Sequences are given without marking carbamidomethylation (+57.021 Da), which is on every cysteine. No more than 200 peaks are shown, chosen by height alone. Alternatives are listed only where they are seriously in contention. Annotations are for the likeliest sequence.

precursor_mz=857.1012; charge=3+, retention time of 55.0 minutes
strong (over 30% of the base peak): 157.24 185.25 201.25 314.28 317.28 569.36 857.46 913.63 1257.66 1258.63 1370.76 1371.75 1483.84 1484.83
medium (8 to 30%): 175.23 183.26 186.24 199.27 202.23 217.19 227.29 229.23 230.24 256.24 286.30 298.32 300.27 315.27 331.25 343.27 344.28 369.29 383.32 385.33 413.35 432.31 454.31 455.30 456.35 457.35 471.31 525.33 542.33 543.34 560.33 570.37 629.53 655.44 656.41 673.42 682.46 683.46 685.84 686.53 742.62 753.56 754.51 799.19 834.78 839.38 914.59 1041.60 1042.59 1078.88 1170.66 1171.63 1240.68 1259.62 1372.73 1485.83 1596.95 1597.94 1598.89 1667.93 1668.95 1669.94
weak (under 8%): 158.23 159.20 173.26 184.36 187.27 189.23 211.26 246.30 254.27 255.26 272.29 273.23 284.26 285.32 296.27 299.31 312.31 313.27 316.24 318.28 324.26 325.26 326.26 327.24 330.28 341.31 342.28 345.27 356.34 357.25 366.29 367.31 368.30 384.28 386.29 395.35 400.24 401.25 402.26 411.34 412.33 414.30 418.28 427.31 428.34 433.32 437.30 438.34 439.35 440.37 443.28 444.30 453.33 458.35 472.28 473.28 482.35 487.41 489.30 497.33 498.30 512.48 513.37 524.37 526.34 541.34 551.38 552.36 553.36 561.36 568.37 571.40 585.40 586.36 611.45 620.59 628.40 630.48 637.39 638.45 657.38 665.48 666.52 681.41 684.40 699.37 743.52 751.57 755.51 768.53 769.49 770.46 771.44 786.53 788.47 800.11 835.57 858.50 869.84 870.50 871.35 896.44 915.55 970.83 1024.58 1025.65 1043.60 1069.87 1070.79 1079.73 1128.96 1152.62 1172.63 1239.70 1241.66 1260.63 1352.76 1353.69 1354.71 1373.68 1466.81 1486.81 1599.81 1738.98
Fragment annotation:
y1 +R: 175.23
y2 +A: 246.30
y3 +A: 317.28
y4 +D: 432.31
y5 +H: 569.36
y6 +L: 682.46
y7 +A: 753.56
y8^2+ +C: 457.35
y9 +Q: 1041.60
y10 +E: 1170.66
y11 +S: 1257.66
y12 +L: 1370.76
y12^2+: 685.84
y13 +L: 1483.84
y13^2+: 742.62
y14 +L: 1596.95
y14^2+: 799.19
y15 +A: 1667.93
y15^2+: 834.78
y16 +A: 1738.98
y20^2+: 1078.88
b2 +LA: 185.25
b3 +E: 314.28
b4 +V: 413.35
y2-NH3: 229.23
y3-NH3: 300.27
y5-NH3: 552.36
y6-NH3: 665.48
y9-NH3: 1024.58
y10-H2O: 1152.62
y11-H2O: 1239.70
y11-NH3: 1240.68
b3-H2O: 296.27
b4-H2O: 395.35
b5-H2O: 482.35
b6-H2O: 611.45
a3: 286.30
a4: 385.33
a2 or y1-H2O: 157.24
y11^2+ or b6: 629.53
y8 or y17^2+: 913.63
y4 isotope: 433.32
y5 isotope: 570.37
y6 isotope: 683.46
y7 isotope: 754.51
y9-NH3 isotope: 1025.65
y9 isotope: 1042.59
y10 isotope: 1171.63
y11-NH3 isotope: 1241.66
y11 isotope: 1258.63
y12 isotope: 1371.75
y13 isotope: 1484.83
y14 isotope: 1597.94
y15 isotope: 1668.95
Hits:
1) LAEVSENSAALLLSEQCALHDAAR with an M+1 precursor | 85%
2) something else | 15%
PTMs: only the fixed ones
Calculated mass: 2567.2650 Da
Share of listed intensity explained: 52%
Cleavages seen: 19 of 23
Protein match: Uncharacterized protein (25N14.160, Q586K1)
Protein positions: 578-601

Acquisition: The sample originates from Trypanosoma brucei. Sample conditions: strain: procyclic form 29-13; material: mitochondrial extract; extract: streptavidin pulldown of biotinylated proteins; genotype: RESC8-TurboID, RESC14 RNAi. Digestion of the proteins employed trypsin. The peptide ions were fragmented by HCD; the mass spectrometer was Orbitrap Fusion Lumos. Fragments were measured at unit resolution, so match them within 0.5 m/z.